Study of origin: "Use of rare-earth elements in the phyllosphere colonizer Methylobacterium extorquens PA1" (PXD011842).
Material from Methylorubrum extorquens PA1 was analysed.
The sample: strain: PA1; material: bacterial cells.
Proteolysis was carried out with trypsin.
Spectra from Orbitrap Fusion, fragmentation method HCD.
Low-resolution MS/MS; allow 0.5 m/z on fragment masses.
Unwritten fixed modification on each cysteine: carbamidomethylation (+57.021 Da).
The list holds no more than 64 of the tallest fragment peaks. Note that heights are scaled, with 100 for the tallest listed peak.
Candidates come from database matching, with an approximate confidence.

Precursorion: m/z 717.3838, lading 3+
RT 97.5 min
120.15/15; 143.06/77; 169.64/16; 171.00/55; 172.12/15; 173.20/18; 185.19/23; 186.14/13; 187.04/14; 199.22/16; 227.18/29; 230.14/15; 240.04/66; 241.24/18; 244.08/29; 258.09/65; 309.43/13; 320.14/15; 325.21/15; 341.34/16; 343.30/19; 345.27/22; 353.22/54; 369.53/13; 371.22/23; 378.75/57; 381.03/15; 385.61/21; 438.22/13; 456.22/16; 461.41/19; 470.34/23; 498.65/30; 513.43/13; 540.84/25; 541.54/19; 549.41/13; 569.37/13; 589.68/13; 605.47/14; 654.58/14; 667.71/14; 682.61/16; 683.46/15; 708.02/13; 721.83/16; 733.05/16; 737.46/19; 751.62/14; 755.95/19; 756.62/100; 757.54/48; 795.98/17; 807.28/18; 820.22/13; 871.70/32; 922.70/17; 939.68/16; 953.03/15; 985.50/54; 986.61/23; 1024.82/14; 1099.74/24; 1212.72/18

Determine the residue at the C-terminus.
Lysine, symbol K.

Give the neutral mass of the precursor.
2149.130 Da. Working: subtract the proton mass 1.00728 from the m/z, then multiply by 3.

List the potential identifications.
1) GISLPESALALLNDPANETPK: 0.99

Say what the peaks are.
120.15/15 ?; 143.06/77 a2; 169.64/16 ?; 171.00/55 b2; 172.12/15 ?; 173.20/18 y3++; 185.19/23 ?; 186.14/13 ?; 187.04/14 ?; 199.22/16 ?; 227.18/29 y2-NH3; 230.14/15 a3; 240.04/66 b3-H2O; 241.24/18 ?; 244.08/29 y2; 258.09/65 b3; 309.43/13 ?; 320.14/15 ?; 325.21/15 ?; 341.34/16 ?; 343.30/19 ?; 345.27/22 y3; 353.22/54 b4-H2O; 369.53/13 ?; 371.22/23 b4; 378.75/57 y7++; 381.03/15 ?; 385.61/21 ?; 438.22/13 ?; 456.22/16 y4-H2O; 461.41/19 b10-H2O++; 470.34/23 b10++; 498.65/30 ?; 513.43/13 ?; 540.84/25 ?; 541.54/19 ?; 549.41/13 ?; 569.37/13 a6; 589.68/13 ?; 605.47/14 ?; 654.58/14 ?; 667.71/14 ?; 682.61/16 ?; 683.46/15 ?; 708.02/13 ?; 721.83/16 ?; 733.05/16 ?; 737.46/19 b8-H2O or b15-H2O++; 751.62/14 ?; 755.95/19 ?; 756.62/100 y7; 757.54/48 y7 isotope; 795.98/17 ?; 807.28/18 ?; 820.22/13 ?; 871.70/32 y8; 922.70/17 ?; 939.68/16 b10; 953.03/15 ?; 985.50/54 y9; 986.61/23 y9 isotope; 1024.82/14 ?; 1099.74/24 ?; 1212.72/18 ?

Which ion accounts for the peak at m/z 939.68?
The ion b10 gives the peak at m/z 939.68; it corresponds to the first 10 residues (GISLPESALA), charge 1+.

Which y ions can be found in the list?
y2, y3, y7, y8 and y9.